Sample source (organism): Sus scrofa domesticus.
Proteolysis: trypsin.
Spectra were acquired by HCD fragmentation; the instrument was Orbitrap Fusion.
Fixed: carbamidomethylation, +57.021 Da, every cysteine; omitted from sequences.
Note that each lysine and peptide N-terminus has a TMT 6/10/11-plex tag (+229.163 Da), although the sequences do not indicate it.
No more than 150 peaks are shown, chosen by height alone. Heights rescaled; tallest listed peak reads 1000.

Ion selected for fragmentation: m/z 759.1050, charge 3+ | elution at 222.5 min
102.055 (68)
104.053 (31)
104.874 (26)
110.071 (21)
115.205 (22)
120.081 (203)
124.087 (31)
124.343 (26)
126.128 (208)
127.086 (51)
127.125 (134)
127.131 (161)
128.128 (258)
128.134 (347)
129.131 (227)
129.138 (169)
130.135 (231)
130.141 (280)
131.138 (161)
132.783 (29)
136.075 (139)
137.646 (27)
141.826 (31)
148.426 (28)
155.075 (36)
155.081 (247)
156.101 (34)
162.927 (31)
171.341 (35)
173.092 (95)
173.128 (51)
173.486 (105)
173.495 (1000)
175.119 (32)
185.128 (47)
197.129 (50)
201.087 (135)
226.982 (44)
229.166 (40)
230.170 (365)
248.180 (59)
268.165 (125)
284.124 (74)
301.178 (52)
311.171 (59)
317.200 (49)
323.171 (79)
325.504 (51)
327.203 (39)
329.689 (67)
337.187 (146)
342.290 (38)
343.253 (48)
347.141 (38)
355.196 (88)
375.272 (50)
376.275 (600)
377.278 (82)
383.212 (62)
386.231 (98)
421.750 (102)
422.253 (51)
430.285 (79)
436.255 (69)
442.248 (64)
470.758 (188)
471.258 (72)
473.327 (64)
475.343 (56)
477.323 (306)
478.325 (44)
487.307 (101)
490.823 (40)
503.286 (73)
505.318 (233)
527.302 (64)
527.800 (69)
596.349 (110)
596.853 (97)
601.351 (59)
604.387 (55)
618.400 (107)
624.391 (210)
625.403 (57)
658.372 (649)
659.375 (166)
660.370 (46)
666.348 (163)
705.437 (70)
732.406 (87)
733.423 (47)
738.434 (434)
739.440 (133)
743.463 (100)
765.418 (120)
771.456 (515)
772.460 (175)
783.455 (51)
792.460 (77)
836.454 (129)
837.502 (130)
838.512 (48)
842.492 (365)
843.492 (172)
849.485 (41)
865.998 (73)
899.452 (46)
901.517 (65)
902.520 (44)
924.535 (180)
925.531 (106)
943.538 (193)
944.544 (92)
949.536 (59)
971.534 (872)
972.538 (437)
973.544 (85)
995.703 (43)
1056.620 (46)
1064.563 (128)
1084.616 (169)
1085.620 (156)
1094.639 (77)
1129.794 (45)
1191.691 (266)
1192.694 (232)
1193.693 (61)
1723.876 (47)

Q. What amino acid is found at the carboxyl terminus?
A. Lysine, written K.

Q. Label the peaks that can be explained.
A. 376.275 (y1 +K); 477.323 (y2 +T); 624.391 (y3 +F); 738.434 (y4 +N); 837.502 (y5 +V); 924.535 (y6 +S); 1094.639 (y8 +GL); 1191.691 (y9 +P); 596.349 (y9^2); 317.200 (b1 +S); 430.285 (b2 +L); 487.307 (b3 +G); 601.351 (b5 +GG); 658.372 (b6 +G); 771.456 (b7 +L); 842.492 (b8 +A); 971.534 (b9 +E); 1084.616 (b10 +I); 743.463 (a7); 943.538 (a9); 1056.620 (a10); 127.086 (int. PG-28); 155.081 (int. PG); 173.092 (int. AE-28); 185.128 (int. LA); 201.087 (int. AE); 268.165 (int. IPG); 355.196 (int. PGLS); 102.055 (Imm-E); 120.081 (Imm-F); 230.170 (whole tag); 126.128 (tag reporter); 127.125 (tag reporter); 127.131 (tag reporter); 128.128 (tag reporter); 128.134 (tag reporter); 129.131 (tag reporter); 129.138 (tag reporter); 130.135 (tag reporter); 130.141 (tag reporter); 131.138 (tag reporter); 377.278 (y1 iso1); 478.325 (y2 iso1); 596.853 (y9^2 iso1); 659.375 (b6 iso1); 739.440 (y4 iso1); 772.460 (b7 iso1); 838.512 (y5 iso1); 843.492 (b8 iso1); 925.531 (y6 iso1); 944.544 (a9 iso1); 972.538 (b9 iso1); 973.544 (b9 iso2); 1085.620 (b10 iso1); 1192.694 (y9 iso1); 1193.693 (y9 iso2)

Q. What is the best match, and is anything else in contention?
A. {"SLGGGGLAEIPGLSVNFTK": "99%"}

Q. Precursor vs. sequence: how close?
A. By calculation the m/z is 759.1069, which means an error of -2.5 ppm.

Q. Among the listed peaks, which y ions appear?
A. y1, y2, y3, y4, y5, y6, y8 and y9.